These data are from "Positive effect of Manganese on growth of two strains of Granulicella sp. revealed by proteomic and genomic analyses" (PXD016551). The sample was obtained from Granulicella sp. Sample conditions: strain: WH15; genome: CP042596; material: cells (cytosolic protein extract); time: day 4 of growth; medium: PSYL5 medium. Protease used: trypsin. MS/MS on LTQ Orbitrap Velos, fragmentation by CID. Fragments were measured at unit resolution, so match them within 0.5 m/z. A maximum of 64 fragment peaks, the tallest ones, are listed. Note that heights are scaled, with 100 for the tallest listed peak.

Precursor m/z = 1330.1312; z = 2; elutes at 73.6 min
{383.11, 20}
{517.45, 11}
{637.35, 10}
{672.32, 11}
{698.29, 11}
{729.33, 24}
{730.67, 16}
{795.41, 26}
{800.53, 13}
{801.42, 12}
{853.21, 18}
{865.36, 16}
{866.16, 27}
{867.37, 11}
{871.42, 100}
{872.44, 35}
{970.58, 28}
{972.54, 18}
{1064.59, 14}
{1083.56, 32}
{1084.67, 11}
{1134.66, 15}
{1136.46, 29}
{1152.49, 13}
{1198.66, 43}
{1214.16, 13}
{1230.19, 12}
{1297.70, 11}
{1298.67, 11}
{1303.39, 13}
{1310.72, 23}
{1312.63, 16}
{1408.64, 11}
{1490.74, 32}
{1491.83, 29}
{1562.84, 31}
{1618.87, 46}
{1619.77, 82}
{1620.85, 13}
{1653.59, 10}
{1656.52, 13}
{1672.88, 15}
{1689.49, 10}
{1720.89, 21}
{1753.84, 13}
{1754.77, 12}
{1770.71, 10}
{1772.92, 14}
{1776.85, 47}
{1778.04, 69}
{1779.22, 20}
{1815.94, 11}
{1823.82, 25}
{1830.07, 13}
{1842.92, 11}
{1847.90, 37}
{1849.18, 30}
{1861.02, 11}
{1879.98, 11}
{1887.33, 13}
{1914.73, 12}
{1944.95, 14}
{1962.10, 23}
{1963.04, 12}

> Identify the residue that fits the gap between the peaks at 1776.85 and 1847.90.
Spacing 71.05 -> alanine (A), residue mass 71.04.

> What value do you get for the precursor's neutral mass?
Evaluating 2 × (m/z − 1.00728) gives 2658.248 Da.

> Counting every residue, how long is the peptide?
Number of residues: 26.

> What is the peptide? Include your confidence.
EANYGYNAGTGAYEDLVAAGVIDPTK [99%]

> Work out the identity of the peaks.
- 672.32: y6
- 729.33: y7
- 800.53: y8
- 871.42: y9
- 970.58: y10
- 1083.56: y11
- 1198.66: y12
- 1490.74: y14
- 1618.87: y16
- 1776.85: y18
- 1847.90: y19
- 1230.19: y24²⁺
- 698.29: b6
- 1310.72: y13-NH3
- 1944.95: y20-NH3
- 865.36: b8-H2O
- 866.16: b8-NH3
- 1152.49: b12-NH3
- 1770.71: b17-H2O
- 872.44: y9+i
- 1084.67: y11+i
- 1491.83: y14+i

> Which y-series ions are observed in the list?
y6, y7, y8, y9, y10, y11, y12, y14, y16, y18, y19 and y24.

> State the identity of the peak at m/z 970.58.
Identity of m/z 970.58: y10 - the last 10 residues (VAAGVIDPTK), charge 1+.

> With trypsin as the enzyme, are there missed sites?
No missed cleavages.

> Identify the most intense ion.
The peak at m/z 871.42 is y9: the last 9 residues (AAGVIDPTK), charge 1+.